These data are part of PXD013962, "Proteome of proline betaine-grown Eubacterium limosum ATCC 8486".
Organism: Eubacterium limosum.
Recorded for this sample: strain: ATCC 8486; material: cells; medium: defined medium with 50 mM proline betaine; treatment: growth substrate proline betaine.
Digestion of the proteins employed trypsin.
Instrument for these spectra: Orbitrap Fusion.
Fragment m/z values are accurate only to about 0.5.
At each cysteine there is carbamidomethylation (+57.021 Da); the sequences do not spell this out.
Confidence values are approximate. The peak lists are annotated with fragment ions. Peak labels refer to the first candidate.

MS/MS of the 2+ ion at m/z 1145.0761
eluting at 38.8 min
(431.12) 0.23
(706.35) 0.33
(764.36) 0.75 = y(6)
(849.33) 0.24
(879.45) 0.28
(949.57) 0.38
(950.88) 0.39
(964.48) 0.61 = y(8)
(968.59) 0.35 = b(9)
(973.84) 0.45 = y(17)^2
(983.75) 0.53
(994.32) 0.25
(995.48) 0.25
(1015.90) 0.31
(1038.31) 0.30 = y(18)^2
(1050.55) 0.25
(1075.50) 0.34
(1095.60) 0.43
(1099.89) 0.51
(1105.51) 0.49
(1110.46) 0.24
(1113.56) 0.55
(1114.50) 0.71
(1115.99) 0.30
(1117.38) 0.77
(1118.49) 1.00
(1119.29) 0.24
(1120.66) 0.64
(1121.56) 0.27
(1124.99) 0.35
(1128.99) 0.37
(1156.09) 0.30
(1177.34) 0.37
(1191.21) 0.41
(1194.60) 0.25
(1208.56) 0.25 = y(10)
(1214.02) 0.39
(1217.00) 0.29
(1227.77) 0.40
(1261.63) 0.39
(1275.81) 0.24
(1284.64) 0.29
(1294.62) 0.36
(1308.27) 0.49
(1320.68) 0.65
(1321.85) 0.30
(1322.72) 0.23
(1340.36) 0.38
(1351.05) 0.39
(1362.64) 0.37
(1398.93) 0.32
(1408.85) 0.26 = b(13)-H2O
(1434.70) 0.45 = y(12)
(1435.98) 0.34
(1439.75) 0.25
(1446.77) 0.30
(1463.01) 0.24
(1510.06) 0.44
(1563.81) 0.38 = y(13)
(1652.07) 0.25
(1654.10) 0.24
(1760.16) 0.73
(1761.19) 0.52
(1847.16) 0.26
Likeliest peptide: TIEVSPVEILDETVN(+0.98)EMIEK (prob. 90%)
Elemental formula: C99H165N21O38S
Mass error: +1.4 ppm
Bonds covered: 8 of 19
Precursor neutral mass: 2288.138 Da
Residues whose order the peaks leave open: T1-I2, V4-V7, D11-E12, T13-V14, N15-K20